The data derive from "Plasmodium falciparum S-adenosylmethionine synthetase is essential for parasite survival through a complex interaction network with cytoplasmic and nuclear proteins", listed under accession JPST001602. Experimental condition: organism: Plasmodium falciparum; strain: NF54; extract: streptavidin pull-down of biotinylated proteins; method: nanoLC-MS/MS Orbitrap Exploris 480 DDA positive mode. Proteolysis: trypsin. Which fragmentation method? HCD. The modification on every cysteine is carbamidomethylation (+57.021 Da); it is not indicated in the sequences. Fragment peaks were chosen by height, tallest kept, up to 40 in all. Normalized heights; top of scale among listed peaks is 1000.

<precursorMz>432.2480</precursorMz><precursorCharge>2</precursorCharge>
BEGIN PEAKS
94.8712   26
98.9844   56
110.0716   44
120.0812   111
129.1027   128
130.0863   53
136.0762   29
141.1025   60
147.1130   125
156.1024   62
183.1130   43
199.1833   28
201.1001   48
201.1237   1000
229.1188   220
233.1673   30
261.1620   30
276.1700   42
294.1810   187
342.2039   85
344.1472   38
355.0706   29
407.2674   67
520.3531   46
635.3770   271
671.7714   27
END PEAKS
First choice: DIDLLFK
Est. probability: 99%
Monoisotopic mass: 862.4800 Da
Precursor error: +1.7 ppm
Intensity explained: 84%
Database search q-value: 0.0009
Precursor neutral mass: 862.481 Da
Residues the ladder does not order: D1-I2
Assigned peaks:
- y1, 147.11
- y2, 294.18
- y3, 407.27
- y4, 520.35
- y5, 635.38
- b2, 229.12
- b3, 344.15
- y1-H2O, 129.10
- y1-NH3, 130.09
- y2-H2O, 276.17
- a2, 201.12
- LF-CO internal, 233.17
- LF internal, 261.16
- IDL internal, 342.20
- imm(F), 120.08